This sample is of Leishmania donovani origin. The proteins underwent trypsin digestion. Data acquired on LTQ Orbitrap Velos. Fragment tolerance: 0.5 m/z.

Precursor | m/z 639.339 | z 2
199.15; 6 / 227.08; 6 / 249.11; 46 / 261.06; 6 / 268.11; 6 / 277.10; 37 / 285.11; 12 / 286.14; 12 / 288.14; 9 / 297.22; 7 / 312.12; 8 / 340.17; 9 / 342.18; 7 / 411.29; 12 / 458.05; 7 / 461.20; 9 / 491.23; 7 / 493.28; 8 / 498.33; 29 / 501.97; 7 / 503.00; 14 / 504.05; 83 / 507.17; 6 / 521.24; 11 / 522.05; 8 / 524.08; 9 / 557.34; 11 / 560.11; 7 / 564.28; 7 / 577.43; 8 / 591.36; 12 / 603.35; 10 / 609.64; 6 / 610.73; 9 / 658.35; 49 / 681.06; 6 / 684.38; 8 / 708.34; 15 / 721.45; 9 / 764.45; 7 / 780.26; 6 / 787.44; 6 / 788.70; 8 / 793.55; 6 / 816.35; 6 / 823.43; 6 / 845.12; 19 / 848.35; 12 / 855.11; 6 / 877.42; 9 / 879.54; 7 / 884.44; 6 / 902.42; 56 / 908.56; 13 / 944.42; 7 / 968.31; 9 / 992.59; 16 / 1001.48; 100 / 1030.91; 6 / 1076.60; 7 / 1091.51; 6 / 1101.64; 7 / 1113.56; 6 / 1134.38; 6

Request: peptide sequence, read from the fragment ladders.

The precursor ion at m/z 639.339 carries charge 2+, so its neutral mass is 1276.663 Da.

y ladder, starting at 19.018 for water plus a proton, read from the C-terminus:
y2 288.14: +269.12 = a gap, perhaps L/I + R
y4 498.33: +210.19 = a gap, perhaps L/I + P
y5 658.35: +160.02 = C(+57.02)
y6 787.44: +129.09 = E
y7 902.42: +114.98 = D
y8 1001.48: +99.06 = V
Remaining mass between the last y ion and MH+: 276.19 = a gap, perhaps E + F, or E + M(+15.99), or L/I + Y

b series (read from the N-terminus; start 1.007, a proton):
b2 277.10: +276.09 = a gap, perhaps E + F, or E + M(+15.99), or L/I + Y
b4 491.23: +214.13 = a gap, perhaps D + V, or L/I + T
b6 780.26: +289.03 = a gap, perhaps C(+57.02) + E
b7 877.42: +97.16 = P
From: last b ion; to: whole peptide (MH+ - H2O); difference: 382.24 = a gap, not read here

From b 877.42, y 288.14 and the neutral mass: 113.12 = L/I

What the steps support is <276.09>VDEC(cam)PL<269.12>; they leave the rest open. L stands for leucine or isoleucine, which have the same mass.

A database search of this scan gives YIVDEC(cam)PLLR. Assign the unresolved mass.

Gap 276.09 -> YI (276.147)
Gap 269.12 -> LR (269.185)
The peptide's calculated mass is 1276.649 Da.

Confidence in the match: 99%
Ion assignments: a2+ (249.11), b2+ (277.10), y2+ (288.14), b4+ (491.23), y4+ (498.33), y5+ (658.35), b6+ (780.26), y6+ (787.44), b7+ (877.42), y7-H2O+ (884.44), y7+ (902.42), y8+ (1001.48)